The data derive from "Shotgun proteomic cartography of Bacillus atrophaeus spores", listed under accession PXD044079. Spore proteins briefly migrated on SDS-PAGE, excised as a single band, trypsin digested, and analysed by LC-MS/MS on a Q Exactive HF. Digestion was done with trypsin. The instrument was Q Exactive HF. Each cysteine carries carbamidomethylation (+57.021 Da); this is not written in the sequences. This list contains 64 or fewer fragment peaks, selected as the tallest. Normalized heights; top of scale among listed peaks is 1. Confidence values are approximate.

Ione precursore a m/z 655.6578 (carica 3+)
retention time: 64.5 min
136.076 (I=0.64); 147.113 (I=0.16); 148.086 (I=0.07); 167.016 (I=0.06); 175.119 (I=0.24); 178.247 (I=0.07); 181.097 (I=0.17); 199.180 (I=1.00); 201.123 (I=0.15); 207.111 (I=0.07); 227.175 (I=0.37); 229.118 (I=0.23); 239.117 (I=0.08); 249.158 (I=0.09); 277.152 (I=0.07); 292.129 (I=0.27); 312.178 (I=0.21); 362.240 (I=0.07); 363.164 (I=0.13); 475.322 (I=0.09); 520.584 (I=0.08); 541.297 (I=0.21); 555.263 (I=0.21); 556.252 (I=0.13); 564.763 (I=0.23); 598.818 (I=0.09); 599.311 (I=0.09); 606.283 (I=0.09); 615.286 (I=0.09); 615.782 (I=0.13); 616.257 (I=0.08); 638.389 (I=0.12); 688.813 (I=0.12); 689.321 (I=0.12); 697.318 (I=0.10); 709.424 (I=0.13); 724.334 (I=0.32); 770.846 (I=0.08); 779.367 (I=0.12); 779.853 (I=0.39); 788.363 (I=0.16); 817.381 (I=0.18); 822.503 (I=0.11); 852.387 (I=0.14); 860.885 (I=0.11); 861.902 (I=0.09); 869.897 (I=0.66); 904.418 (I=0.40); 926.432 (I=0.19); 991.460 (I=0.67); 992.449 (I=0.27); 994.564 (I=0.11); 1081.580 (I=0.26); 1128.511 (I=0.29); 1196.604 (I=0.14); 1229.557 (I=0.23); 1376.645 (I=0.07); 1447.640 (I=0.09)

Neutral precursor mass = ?
It comes to 1963.952 Da, via (m/z − 1.00728) × 3.

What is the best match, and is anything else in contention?
LLYQAFTHSSYVNEHR [very strong, 99%]

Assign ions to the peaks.
136.076: immonium Y
175.119: y1
199.180: a2
227.175: b2
249.158: int(LY-CO)
277.152: int(LY)
292.129: int(YQ)
312.178: y2
362.240: a3
363.164: int(YQA)
555.263: y4
556.252: y9-NH3^2+
564.763: y9^2+
606.283: y10-H2O^2+
615.286: y10^2+
615.782: y10^2+ isotope
688.813: y11^2+
724.334: y12^2+
779.367: y13-H2O^2+
779.853: y13-NH3^2+
788.363: y13^2+
817.381: y6
860.885: y14-H2O^2+
869.897: y14^2+
904.418: y7
926.432: y15^2+
991.460: y8
1128.511: y9
1229.557: y10
1376.645: y11

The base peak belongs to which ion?
Assignment for m/z 199.180: a2, i.e. the first 2 residues (LL), charge 1+, minus CO.

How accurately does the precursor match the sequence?
Calculated m/z: 655.6586; error: -1.3 ppm.

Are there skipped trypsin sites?
None were missed.

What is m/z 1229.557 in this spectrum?
mz=1229.557; ion=y10; description=the last 10 residues (THSSYVNEHR), charge 1+